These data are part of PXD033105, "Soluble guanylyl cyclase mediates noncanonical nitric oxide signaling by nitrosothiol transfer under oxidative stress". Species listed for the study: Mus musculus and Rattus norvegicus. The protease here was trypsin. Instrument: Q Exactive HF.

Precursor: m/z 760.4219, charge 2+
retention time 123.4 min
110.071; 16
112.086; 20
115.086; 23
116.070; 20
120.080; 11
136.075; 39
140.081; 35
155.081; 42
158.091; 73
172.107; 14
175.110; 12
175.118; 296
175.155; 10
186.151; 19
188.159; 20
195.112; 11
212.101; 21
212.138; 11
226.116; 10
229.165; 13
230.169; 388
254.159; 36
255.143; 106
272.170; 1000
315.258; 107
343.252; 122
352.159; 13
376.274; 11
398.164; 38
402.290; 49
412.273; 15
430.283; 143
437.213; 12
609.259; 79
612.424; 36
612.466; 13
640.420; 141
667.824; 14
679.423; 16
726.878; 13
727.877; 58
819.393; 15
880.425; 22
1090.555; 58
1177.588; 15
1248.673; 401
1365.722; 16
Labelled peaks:
175.118,y1 +R
272.170,y2 +P
880.425,y10
1090.555,y12 +PL
1177.588,y13 +S
343.252,b1 +(tmt)-L
430.283,b2 +S
640.420,b4 +PL
1248.673,b12
158.091,y1-NH3
254.159,y2-H2O
255.143,y2-NH3
412.273,b2-H2O
315.258,a1
402.290,a2
612.424,a4
155.081,int(PG)
212.101,int(PGG)
226.116,int(PGA)
398.164,int(PGAGD)
437.213,int(PGGPGA)
112.086,R-NH3 immonium
230.169,whole tag
Peptide: (tmt)-LSPLPGGPGAGDPR, 0.90
Modifications: a TMT 6/10/11-plex tag on the N-terminus | Elemental formula: C64[13C]4H111N18[15N]O20 | Intensity explained: 86% | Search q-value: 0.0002 | Observed mass: 1518.829 Da | Order not fixed by the main ion series: P3-L4, P5-D12